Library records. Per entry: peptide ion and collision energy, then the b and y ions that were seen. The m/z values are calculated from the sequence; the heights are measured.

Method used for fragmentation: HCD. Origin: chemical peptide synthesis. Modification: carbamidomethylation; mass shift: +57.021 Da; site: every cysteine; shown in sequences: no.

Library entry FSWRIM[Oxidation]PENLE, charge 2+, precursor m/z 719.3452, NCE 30
148.060	140	y1
235.108	100	b2
261.145	210	y2
375.187	50	y3
419.207	80	b6^2
532.255	50	b8^2
577.288	120	b4
589.277	220	b9^2
601.283	290	y5
602.295	90	y9^2
645.819	210	b10^2
837.408	999	b6
1063.503	170	b8
1177.546	340	b9
1290.630	50	b10

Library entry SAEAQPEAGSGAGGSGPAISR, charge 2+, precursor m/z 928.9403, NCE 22
159.076	38	b2
175.119	25	y1
262.151	139	y2
288.119	114	b3
359.156	164	b4
375.235	25	y3
487.215	417	b5
543.325	25	y5
600.346	63	y6
685.837	392	y16^2
687.378	25	y7
713.310	38	b7
744.400	38	y8
749.866	139	y17^2
784.347	114	b8
785.384	114	y18^2
801.421	114	y9
841.369	38	b9
849.906	76	y19^2
872.458	25	y10
928.401	76	b10
1016.512	63	y12
1056.459	63	b12
1073.533	177	y13
1113.481	25	b13
1144.571	89	y14
1257.534	25	b15
1273.613	25	y15
1314.556	13	b16
1370.666	999	y16
1482.646	13	b18
1498.724	38	y17
1595.730	63	b19

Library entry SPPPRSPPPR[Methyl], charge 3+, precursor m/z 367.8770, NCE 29
185.092	40	b2
189.135	10	y1
268.153	10	b5^2
362.217	30	y6^2
410.743	130	y7^2
459.269	999	y8^2
480.293	30	y4
507.796	60	y9^2
567.325	30	y5

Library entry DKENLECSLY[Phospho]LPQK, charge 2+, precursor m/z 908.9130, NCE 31
147.113	110	y1
244.129	170	b2
275.171	70	y2
372.224	999	y3
373.172	150	b3
485.308	230	y4
487.215	80	b4
600.299	120	b5
666.763	30	b10^2
728.338	160	y5
729.341	110	b6
841.422	90	y6
851.400	80	y13^2
889.372	30	b7
928.454	170	y7
1088.485	230	y8
1089.488	100	b9
1217.527	190	y9
1330.611	130	y10
1332.518	130	b10
1444.654	80	y11
1445.602	270	b11

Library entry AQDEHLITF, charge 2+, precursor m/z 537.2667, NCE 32
166.086	919	y1
200.103	190	b2
267.134	879	y2
315.130	60	b3
347.661	50	b6^2
581.231	390	b5
694.315	999	b6
807.400	460	b7
874.430	130	y7
908.447	120	b8